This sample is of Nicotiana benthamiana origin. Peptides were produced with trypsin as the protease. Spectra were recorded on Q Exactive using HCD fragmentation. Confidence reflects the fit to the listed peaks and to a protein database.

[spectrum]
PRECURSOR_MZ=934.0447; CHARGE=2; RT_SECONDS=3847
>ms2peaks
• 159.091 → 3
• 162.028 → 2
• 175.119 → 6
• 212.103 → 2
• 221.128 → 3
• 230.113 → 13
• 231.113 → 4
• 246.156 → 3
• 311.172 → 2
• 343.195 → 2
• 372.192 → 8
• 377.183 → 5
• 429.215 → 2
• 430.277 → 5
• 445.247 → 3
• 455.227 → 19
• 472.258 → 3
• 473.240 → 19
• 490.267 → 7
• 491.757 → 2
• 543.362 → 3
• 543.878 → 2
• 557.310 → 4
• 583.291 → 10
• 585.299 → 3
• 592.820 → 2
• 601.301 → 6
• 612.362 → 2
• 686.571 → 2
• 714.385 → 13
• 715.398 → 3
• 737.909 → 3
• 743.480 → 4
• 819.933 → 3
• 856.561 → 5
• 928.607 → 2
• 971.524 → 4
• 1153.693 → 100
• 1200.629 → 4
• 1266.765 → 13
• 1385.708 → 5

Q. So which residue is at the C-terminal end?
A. It is arginine (R).

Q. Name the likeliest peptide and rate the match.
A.
- [Gln->pyro-Glu]-QLFTQLPEALSLLALAR [90%]

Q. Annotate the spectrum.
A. 1153.693 y11, 455.227 b4-H2O, 473.240 b4, 230.113 int(TQ), 714.385 b6, 583.291 b5-H2O, 372.192 b3, 490.267 int(LFTQ), 601.301 b5, 175.119 y1, 377.183 int(FTQ), 856.561 y8, 430.277 y4, 743.480 y7, 543.362 y5, 445.247 a4, 246.156 y2, 212.103 int(TQ-H2O), 343.195 int(TQL)

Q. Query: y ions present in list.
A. y1, y2, y4, y5, y7, y8 and y11.

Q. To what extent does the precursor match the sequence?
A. Theoretical m/z 934.0380; mass error +7.2 ppm.